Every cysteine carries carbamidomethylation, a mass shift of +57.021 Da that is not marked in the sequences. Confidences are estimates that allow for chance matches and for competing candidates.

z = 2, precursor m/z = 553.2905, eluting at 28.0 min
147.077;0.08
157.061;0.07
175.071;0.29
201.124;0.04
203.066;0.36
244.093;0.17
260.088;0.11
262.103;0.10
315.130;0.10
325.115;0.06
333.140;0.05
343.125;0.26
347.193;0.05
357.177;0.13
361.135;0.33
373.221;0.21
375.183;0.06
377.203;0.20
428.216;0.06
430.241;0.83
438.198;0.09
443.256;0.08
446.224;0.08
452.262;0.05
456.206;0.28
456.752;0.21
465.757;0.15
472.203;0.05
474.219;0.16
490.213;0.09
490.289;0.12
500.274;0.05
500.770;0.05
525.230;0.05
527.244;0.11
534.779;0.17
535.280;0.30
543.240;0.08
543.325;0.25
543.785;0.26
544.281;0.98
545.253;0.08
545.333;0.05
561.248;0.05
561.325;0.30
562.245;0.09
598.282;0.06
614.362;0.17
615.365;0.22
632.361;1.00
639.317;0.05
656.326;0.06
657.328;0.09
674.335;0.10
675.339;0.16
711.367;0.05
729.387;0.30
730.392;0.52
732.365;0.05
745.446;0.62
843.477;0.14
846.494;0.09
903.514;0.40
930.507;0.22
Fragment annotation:
- 632.361: y6
- 544.281: precursor-H2O++
- 745.446: y7
- 903.514: y9
- 203.066: b2
- 361.135: b4
- 561.325: y5
- 175.071: a2
- 456.206: b5-H2O
- 343.125: b4-H2O
- 377.203: y3
- 474.219: b5
- 490.289: y4
- 260.088: b3
- 527.244: b6-H2O
- 846.494: y8
- 446.224: a5
- 545.253: b6
- 443.256: y9-H2O++
- 598.282: b7-H2O
- 452.262: y9++
- 500.770: y10-H2O++
- 333.140: a4
- 711.367: b8-H2O
Ranked matches: {"SDGTIAAITEK": "99%"}
Modifications: none
Theoretical neutral mass: 1104.5663 Da
Error: +0.2 ppm
Explained intensity: 51%
Bonds covered: 7 of 10
Measured neutral mass: 1104.566 Da
Probably co-isolated: SSSLDALGPTR [z=2] - b3 262.103, y3 373.221, y4 430.241, b5 490.213, y5 543.325, b6 561.248, y6 614.362, b7 674.335, y7 729.387

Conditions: The sample: run type: standard. Fragmentation method: HCD. Source: synthetic peptides.